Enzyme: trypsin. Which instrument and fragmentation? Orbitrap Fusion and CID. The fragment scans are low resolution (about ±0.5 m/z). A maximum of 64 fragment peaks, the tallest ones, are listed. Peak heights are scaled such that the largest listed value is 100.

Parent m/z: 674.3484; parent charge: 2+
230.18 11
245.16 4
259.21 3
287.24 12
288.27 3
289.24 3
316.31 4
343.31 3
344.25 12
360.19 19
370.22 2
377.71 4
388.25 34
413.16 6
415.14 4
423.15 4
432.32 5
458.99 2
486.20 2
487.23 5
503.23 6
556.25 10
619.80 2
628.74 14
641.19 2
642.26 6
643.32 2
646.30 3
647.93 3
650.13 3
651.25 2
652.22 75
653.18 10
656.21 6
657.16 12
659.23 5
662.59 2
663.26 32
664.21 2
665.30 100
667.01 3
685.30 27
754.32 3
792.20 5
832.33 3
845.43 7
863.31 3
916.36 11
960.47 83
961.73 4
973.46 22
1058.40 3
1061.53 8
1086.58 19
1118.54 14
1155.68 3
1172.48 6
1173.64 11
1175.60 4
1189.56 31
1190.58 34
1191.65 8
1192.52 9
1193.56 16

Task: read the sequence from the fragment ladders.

Precursor m/z 674.3484, charge 2+, neutral mass 1346.682 Da.

From the C-terminus, the y series, with water plus one proton (19.018) as its origin:
y ion 503.23: +484.21 = a gap, left open
y ion 663.26: +160.03 = C(+57.02)
y ion 960.47: +297.21 = possibly C(+57.02) + H (order not shown)
y ion 1061.53: +101.06 = T
From the final y ion to the whole peptide (MH+): 286.16 = G with the terminal +229.16

b ladder, starting at 1.007 for a proton, read from the N-terminus:
b1 287.24: +286.23 = G with the terminal +229.16
b2 388.25: +101.01 = T
b4 556.25: +168.00 = possibly A + P (order not shown)
b5 685.30: +129.05 = E
b7 916.36: +231.06 = possibly A + C(+57.02) (order not shown)
b8 973.46: +57.10 = G
b9 1086.58: +113.12 = L/I
b10 1173.64: +87.06 = S
Last b -> MH+ - H2O (whole peptide): 156.04 = R

From b 916.36, y 503.23 and the neutral mass: 70.89 = A

What the steps support is (tmt)-GT<168.00>EC(cam)AGLSR; they leave the rest open. L = Leu or Ile.

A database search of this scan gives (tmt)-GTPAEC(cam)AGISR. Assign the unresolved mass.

The gap of 168.00 is PA, calculated 168.090.
The peptide's calculated mass is 1346.682 Da.

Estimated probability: 99%
Interpreted peaks: y2-NH3 245.16, a1 259.21, b1 287.24, a2 360.19, b2-H2O 370.22, b2 388.25, y4-NH3 415.14, y5-NH3 486.20, y5 503.23, b4 556.25, y6-NH3 646.30, y6 663.26, y6 isotope 664.21, precursor-H2O++ 665.30, b5 685.30, b7 916.36, y9 960.47, b8 973.46, y10 1061.53, b9 1086.58, b10-H2O 1155.68, b10 1173.64